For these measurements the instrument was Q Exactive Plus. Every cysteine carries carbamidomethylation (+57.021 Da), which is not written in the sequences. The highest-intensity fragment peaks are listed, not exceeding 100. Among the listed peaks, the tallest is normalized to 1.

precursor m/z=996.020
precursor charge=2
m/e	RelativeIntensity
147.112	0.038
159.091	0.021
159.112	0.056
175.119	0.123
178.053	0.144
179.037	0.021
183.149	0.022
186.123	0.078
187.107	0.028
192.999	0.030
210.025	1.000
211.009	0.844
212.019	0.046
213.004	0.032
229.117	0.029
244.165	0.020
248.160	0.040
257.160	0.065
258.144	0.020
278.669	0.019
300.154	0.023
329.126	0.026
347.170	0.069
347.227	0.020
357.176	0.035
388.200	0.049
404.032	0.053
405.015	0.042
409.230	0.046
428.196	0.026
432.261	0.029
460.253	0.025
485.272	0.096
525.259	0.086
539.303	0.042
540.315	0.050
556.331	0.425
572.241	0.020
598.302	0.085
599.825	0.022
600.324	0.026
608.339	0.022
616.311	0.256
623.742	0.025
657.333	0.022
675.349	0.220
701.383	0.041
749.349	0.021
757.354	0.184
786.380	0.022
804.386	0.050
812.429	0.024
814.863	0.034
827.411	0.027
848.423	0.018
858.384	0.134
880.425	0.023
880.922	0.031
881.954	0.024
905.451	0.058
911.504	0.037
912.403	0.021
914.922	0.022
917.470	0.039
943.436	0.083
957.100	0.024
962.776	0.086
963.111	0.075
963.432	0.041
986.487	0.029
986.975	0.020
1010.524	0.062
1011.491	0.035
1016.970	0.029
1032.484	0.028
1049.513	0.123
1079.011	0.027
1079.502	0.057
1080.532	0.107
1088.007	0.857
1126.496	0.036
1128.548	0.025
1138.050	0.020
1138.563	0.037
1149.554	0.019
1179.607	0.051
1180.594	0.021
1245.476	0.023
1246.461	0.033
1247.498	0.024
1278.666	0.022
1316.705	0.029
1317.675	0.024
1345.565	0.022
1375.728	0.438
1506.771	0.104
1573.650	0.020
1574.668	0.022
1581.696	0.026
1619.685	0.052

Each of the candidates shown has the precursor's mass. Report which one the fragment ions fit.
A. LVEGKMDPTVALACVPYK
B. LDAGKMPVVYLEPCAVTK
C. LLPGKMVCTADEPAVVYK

Choice B (LDAGKMPVVYLEPCAVTK). Totals of matched b and y ions: 1 for A, 20 for B and 2 for C.

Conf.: almost certain
Fragment assignments: {"147.112": "y1", "248.160": "y2", "347.227": "y3", "675.349": "y6", "804.386": "y7", "917.470": "y8", "1080.532": "y9", "1179.607": "y10", "1278.666": "y11", "1375.728": "y12", "1506.771": "y13", "881.954": "y16(2+)", "229.117": "b2", "300.154": "b3", "357.176": "b4", "485.272": "b5", "616.311": "b6", "812.429": "b8", "911.504": "b9", "1316.705": "b12", "657.333": "y6-H2O", "786.380": "y7-H2O", "598.302": "b6-H2O", "257.160": "internal AGK", "329.126": "internal PCA", "388.200": "internal AGKM", "428.196": "internal PCAV", "701.383": "internal PVVYLE", "1180.594": "y10 M+1"}